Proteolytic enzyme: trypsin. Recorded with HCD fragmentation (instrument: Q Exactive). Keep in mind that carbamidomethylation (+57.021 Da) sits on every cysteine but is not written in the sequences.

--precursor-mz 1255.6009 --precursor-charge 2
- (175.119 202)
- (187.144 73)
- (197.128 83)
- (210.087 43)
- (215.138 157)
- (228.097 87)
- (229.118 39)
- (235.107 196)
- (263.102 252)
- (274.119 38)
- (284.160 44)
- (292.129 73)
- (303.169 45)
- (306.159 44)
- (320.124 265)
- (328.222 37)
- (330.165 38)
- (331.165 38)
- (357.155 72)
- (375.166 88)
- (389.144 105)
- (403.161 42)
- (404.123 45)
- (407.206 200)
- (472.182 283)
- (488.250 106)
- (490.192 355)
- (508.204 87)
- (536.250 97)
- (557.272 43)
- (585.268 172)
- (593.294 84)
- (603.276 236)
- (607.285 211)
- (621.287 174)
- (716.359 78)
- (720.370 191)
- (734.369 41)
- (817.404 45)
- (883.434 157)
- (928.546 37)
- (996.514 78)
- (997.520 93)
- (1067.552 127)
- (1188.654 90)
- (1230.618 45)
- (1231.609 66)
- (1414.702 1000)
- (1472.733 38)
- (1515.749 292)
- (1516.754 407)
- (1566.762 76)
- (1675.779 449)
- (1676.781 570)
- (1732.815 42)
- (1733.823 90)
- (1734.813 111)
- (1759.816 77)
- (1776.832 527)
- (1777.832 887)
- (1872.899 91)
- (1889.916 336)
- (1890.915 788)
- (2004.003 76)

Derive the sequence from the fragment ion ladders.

For precursor m/z 1255.6009 and charge 2+: neutral mass 2509.187 Da.

y fragments, read from the C-terminus, starting with one water and one proton (19.018):
y1 175.119: +156.101 = R
y2 306.159: +131.040 = M
y3 407.206: +101.047 = T
y4 536.250: +129.044 = E
y5 607.285: +71.035 = A
y6 720.370: +113.085 = L/I
y7 883.434: +163.064 = Y
y8 996.514: +113.080 = L/I
y9 1067.552: +71.038 = A
y10 1230.618: +163.066 = Y
y12 1414.702: +184.084 = a gap that could be P + S
y13 1515.749: +101.047 = T
y14 1675.779: +160.030 = C(+57.02)
y15 1776.832: +101.053 = T
y16 1889.916: +113.084 = L/I
Taking the last y ion from MH+ leaves 620.28 = an unresolved gap

The b ions, taken from the N-terminus, build up from a proton (1.007):
b2 263.102: +262.095 = a gap that could be D + F, or M + M
b3 320.124: +57.022 = G
b5 508.204: +188.080 = a gap that could be G + M, or S + T
b6 621.287: +113.083 = L/I
b7 734.369: +113.082 = L/I

What the steps support is {262.095}G{188.080}LLTCT{184.084}YALYLAETMR; they leave the rest open. L = Leu or Ile.

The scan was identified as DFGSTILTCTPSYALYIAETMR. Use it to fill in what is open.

262.095 = DF (calculated 262.095)
188.080 = ST (calculated 188.080)
184.084 = PS (calculated 184.085)
Its calculated mass is 2509.187 Da, and the precursor gives 2509.187.

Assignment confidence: 99%
Labelled peaks:
1414.702	y12
1777.832	y15 iso1
1676.781	y14 iso1
1776.832	y15
1675.779	y14
1516.754	y13 iso1
490.192	b5-H2O
1889.916	y16
1515.749	y13
320.124	b3
263.102	b2
603.276	b6-H2O
607.285	y5
175.119	y1
407.206	y3
235.107	a2
720.370	y6
621.287	b6
883.434	y7
215.138	int TI
1067.552	y9
488.250	int ILTC
389.144	b4-H2O
536.250	y4
997.520	y8 iso1
1872.899	y16-NH3
375.166	int LTC
508.204	b5
593.294	a6
197.128	int TI-H2O
996.514	y8
716.359	b7-H2O
1759.816	y15-NH3
292.129	a3
187.144	int TI-CO
817.404	b8-H2O
1230.618	y10
306.159	y2
734.369	b7
328.222	int TIL